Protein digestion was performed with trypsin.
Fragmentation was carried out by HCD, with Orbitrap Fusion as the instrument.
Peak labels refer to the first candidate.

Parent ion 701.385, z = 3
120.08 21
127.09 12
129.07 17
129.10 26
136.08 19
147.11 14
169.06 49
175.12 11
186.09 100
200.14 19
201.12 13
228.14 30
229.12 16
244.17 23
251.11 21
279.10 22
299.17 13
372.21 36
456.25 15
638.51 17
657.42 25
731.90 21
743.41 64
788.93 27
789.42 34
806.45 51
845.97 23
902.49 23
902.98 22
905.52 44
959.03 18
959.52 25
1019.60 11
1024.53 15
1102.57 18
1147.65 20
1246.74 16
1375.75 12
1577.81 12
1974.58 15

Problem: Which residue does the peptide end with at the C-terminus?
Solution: Lysine (K)

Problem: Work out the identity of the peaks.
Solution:
ion	m/z
immonium F	120.08
y(1)-H2O+	129.10
y(1)+	147.11
b(2)-NH3+	169.06
b(2)+	186.09
internal-LN-CO	200.14
internal-EV-CO	201.12
internal-LN	228.14
internal-EV	229.12
y(2)+	244.17
b(3)+	299.17
internal-TEKP	456.25
y(13)++	731.90
y(14)++	788.93
y(7)-NH3+	789.42
y(7)+	806.45
y(16)++	902.49
y(8)+	905.52
y(17)++	959.03
y(10)+	1147.65

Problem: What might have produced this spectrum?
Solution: GQLNINSEVEIVGFTEKPK
Est. probability: 0.99

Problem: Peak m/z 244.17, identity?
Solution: The ion y(2)+ gives the peak at m/z 244.17; it corresponds to the last 2 residues (PK), charge 1+.

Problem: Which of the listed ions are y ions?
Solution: y1, y2, y7, y8, y10, y13, y14, y16 and y17.

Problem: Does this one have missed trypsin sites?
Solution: Missed cleavages: none.

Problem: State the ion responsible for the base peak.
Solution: The ion b(2)+ accounts for m/z 186.09: the first 2 residues (GQ), charge 1+.